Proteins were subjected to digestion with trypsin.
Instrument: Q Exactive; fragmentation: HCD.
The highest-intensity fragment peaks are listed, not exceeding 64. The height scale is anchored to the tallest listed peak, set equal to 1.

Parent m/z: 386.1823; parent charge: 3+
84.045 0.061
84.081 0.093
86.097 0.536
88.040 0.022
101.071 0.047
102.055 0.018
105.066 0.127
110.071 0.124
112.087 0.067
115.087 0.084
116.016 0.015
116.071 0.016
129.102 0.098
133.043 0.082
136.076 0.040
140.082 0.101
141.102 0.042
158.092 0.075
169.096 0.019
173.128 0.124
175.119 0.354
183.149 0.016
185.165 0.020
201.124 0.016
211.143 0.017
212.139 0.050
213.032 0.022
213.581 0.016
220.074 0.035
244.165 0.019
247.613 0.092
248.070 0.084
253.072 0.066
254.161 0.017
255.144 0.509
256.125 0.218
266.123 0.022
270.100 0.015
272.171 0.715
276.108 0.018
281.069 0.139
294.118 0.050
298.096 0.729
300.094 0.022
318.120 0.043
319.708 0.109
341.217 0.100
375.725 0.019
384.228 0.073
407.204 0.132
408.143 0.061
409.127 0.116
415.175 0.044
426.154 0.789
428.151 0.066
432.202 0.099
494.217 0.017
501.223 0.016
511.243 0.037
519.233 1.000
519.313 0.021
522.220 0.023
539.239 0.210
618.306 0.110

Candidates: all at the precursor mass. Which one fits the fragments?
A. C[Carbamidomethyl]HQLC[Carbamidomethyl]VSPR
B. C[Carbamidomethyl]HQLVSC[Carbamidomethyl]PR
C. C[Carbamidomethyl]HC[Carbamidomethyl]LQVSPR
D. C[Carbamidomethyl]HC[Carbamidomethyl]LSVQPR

Candidate B.

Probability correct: 0.99
Matched peaks: y1 (175.12), y2 (272.17), y3 (432.20), y4 (519.23), y5 (618.31), b2 (298.10), b3 (426.15), b3++ (213.58), b4 (539.24), y1-NH3 (158.09), y2-H2O (254.16), y2-NH3 (255.14), y3-NH3 (415.18), y4-H2O (501.22), b3-H2O (408.14), b3-NH3 (409.13), a1 (133.04), a2 (270.10), a4 (511.24), SC[Carbamidomethyl]-CO internal (220.07), SC[Carbamidomethyl] internal (248.07), HQ internal (266.12), QLV internal (341.22), immonium Q-NH3 (84.05), immonium L/I (86.10), immonium Q (101.07), immonium H (110.07), immonium R-NH3 (112.09)